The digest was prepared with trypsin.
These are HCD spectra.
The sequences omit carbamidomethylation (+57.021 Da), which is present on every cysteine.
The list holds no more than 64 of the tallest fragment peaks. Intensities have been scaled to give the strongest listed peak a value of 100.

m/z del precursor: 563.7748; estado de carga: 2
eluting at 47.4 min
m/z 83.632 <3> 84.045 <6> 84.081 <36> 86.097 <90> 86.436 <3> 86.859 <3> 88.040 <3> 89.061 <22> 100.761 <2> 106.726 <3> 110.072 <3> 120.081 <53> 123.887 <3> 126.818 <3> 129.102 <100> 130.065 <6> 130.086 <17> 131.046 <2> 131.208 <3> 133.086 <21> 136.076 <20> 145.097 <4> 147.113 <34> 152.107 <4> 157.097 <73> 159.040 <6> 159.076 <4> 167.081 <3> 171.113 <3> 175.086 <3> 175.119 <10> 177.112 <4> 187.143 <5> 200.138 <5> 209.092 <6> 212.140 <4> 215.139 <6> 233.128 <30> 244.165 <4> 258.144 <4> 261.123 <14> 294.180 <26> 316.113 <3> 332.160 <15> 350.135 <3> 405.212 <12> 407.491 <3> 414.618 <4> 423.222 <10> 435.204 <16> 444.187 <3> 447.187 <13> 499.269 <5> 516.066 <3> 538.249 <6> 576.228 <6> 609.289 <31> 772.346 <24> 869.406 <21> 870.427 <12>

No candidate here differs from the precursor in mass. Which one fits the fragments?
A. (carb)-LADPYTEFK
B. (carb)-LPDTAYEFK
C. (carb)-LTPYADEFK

It is C, (carb)-LTPYADEFK.

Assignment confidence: 0.99
Annotated peaks:
147.113,y1+
294.180,y2+
423.222,y3+
538.249,y4+
609.289,y5+
772.346,y6+
869.406,y7+
435.204,y7++
157.097,b1+
258.144,b2+
130.086,y1-NH3+
405.212,y3-H2O+
129.102,a1+
233.128,internal PY-CO
261.123,internal PY
316.113,internal ADE
332.160,internal PYA
350.135,internal YAD
447.187,internal PYAD
576.228,internal PYADE
84.045,imm. E-H2O
84.081,imm. K-NH3
86.097,imm. L/I
88.040,imm. D
120.081,imm. F
136.076,imm. Y